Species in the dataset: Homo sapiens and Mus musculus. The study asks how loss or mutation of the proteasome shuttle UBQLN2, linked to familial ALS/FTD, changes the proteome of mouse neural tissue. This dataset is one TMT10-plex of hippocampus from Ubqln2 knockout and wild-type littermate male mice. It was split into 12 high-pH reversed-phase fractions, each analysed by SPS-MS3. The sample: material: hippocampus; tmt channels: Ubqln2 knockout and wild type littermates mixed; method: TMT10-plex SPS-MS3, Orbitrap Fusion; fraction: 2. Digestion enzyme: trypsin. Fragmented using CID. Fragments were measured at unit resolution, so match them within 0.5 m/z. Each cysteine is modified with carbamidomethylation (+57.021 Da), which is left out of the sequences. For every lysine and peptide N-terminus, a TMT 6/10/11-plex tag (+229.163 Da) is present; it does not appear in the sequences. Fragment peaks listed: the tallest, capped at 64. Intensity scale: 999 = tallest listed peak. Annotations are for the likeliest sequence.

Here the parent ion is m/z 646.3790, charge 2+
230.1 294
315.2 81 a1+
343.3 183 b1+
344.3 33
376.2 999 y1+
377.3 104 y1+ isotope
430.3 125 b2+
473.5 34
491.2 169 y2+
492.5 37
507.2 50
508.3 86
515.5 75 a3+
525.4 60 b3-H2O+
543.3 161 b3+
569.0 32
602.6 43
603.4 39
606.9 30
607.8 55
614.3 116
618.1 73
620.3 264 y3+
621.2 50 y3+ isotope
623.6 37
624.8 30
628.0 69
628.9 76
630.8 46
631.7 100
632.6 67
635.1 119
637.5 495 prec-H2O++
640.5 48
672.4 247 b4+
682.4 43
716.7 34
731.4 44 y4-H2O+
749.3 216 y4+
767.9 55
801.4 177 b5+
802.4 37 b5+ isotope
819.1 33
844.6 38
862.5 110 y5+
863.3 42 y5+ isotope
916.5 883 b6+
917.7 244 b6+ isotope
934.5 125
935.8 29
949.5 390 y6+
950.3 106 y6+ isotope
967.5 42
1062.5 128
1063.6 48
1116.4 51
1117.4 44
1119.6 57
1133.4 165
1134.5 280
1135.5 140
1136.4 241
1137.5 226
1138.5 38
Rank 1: LSLEEDK
Certainty: 99%
Lower-ranked matches: nothing close
Formula: C51[13C]8H100N10[15N]2O19
Matched intensity: 61%
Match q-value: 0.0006
Organism: Mus musculus
Measured neutral mass: 1290.743 Da
Residues whose order the peaks leave open: none